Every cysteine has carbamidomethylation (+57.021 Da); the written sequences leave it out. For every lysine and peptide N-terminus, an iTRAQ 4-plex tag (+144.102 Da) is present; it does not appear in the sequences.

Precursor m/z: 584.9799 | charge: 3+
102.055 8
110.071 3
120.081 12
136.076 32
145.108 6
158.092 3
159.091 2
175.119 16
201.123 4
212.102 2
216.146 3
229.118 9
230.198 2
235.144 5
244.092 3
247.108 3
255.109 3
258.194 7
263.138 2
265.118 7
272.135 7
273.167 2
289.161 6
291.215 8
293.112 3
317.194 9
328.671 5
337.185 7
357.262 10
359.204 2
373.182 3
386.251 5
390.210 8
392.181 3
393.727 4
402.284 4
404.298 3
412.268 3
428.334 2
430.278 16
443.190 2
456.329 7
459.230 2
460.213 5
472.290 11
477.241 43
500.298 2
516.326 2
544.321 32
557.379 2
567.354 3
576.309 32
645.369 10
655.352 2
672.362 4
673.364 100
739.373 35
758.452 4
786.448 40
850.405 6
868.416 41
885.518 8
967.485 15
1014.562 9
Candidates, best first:
1) ATLNELVEYVSTNR (confidence 99%)
Error: +0.2 ppm; Explained intensity: 83%; Backbone bonds with an ion: 13 of 13; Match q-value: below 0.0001; Measured neutral mass: 1751.918 Da
Ions assigned: 102.055 immonium E, 136.076 immonium Y, 145.108 tag ion, 158.092 y1-NH3, 175.119 y1, 201.123 internal VE-CO, 216.146 b1, 229.118 internal VE, 235.144 internal YV-CO, 244.092 internal NE, 263.138 internal YV, 265.118 internal EY-CO, 272.135 y2-NH3, 289.161 y2, 293.112 internal EY, 317.194 b2, 373.182 y3-NH3, 390.210 y3, 392.181 internal VEY, 402.284 a3, 412.268 b3-H2O, 430.278 b3, 459.230 y4-H2O, 460.213 y4-NH3, 477.241 y4, 516.326 a4, 544.321 b4, 576.309 y5, 645.369 a5, 655.352 b5-H2O, 673.364 b5, 739.373 y6, 758.452 a6, 786.448 b6, 850.405 y7-H2O, 868.416 y7, 885.518 b7, 967.485 y8, 1014.562 b8

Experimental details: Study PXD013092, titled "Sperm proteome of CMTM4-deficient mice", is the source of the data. Biological source: Mus musculus. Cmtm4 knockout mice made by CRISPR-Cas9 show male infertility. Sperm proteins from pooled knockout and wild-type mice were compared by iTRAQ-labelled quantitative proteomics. Sample conditions: material: sperm; itraq mix: Cmtm4 knockout and wild type. Proteolysis: trypsin. Mass spectrometer: Q Exactive.